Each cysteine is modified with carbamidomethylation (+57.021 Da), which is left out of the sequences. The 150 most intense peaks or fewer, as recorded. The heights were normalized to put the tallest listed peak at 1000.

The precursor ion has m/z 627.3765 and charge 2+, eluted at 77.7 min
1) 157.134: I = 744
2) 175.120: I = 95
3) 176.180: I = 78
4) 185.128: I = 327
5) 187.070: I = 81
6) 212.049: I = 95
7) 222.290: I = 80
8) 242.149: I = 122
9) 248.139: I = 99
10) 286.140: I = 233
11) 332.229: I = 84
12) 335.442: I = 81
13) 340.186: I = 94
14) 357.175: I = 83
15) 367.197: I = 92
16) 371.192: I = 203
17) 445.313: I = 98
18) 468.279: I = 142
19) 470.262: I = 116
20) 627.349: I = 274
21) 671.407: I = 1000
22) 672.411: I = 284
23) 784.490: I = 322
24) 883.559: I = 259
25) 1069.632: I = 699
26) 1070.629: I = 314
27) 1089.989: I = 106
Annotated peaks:
- 332.23: y3 +KGK
- 445.31: y4 +L
- 671.41: y6 +PE
- 784.49: y7 +I
- 883.56: y8 +V
- 1069.63: y10 +GE
- 185.13: b2 +AI
- 242.15: b3 +G
- 371.19: b4 +E
- 470.26: b5 +V
- 157.13: a2
- 187.07: int(GE)
- 286.14: int(GEV)
- 340.19: int(IPE)
- 468.28: int(PELK)
- 672.41: y6 M+1
- 1070.63: y10 M+1
Top candidate: AIGEVIPELKGK
Assignment confidence: confident
Close rivals: nothing close
Calculated mass: 1252.7391 Da; Bond coverage: 7 of 11; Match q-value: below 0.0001; Species: Aquifex aeolicus

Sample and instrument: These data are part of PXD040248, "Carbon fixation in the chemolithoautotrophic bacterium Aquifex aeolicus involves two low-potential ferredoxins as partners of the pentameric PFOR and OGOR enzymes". Sample origin: Aquifex aeolicus. Sample conditions: strain: VF5; material: cells; medium: SME mineral medium with H2/CO2 and thiosulfate; time: late exponential phase; extract: soluble fraction. Proteolysis was carried out with trypsin. Setup: Q Exactive, HCD.